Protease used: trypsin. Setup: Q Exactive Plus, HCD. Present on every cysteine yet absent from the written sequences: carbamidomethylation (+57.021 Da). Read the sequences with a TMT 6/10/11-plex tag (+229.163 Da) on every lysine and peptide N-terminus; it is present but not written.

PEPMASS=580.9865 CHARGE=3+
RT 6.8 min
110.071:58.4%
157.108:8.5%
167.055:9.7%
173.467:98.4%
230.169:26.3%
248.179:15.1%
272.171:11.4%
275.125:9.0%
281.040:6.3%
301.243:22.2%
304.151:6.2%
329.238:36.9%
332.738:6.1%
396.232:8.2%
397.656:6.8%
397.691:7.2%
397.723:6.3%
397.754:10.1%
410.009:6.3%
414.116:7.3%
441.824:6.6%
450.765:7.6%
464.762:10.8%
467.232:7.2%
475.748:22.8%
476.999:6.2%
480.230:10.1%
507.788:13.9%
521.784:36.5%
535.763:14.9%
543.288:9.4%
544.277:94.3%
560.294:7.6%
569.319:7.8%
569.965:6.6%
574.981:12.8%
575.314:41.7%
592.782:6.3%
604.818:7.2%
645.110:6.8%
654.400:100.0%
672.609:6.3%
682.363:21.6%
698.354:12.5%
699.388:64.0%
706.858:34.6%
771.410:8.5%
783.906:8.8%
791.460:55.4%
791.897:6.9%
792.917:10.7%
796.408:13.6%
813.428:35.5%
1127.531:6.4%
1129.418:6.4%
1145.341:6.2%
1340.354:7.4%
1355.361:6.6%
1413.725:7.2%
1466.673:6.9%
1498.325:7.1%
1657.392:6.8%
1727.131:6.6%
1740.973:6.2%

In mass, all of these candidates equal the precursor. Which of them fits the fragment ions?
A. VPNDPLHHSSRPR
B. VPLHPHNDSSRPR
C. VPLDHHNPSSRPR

C, namely VPLDHHNPSSRPR.

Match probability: 99%
Annotated peaks:
272.171,y(2)
699.388,y(6)
813.428,y(7)
475.748,y(8)^2
544.277,y(9)^2
706.858,y(12)^2
329.238,b(1)
654.400,b(4)
791.460,b(5)
396.232,b(5)^2
464.762,b(6)^2
521.784,b(7)^2
157.108,y(1)-18
682.363,y(6)-17
796.408,y(7)-17
467.232,y(8)-17^2
535.763,y(9)-17^2
592.782,y(10)-18^2
604.818,b(9)-18^2
301.243,a(1)
574.981,precursor-18^3
575.314,precursor-17^3
275.125,int HH
110.071,Imm-H
230.169,whole tag